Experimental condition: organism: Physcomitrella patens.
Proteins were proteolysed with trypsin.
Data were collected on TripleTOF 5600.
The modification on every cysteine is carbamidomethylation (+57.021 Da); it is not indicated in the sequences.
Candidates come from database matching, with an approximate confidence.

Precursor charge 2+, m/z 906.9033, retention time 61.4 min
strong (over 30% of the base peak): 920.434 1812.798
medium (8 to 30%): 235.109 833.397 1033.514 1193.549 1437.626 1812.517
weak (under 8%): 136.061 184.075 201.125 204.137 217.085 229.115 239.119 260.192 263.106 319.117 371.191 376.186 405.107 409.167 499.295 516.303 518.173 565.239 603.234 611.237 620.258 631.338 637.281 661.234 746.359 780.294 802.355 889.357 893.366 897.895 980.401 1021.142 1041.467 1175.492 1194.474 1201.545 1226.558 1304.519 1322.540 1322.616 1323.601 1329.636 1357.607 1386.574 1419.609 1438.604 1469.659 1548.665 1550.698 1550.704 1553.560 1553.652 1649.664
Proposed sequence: DFLDECISSDDQQLK (near certain)
Calculated monoisotopic mass: 1811.7884 Da
Share of listed intensity explained: 70%
Bond coverage: 9 of 14
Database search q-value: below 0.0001
Precursor neutral mass: 1811.792 Da
Ions assigned: int IS 201.125, a2 235.109, y2 260.192, b2 263.106, b3 376.186, int DEC 405.107, y4-NH3 499.295, b5 620.258, y5 631.338, y6 746.359, b6 780.294, y7 833.397, b7 893.366, prec-H2O 2+ 897.895, y8 920.434, b8 980.401, y9 1033.514, y10 1193.549, y12-H2O 1419.609, y12 1437.626, y13 1550.698, b14-NH3 1649.664, prec 1812.798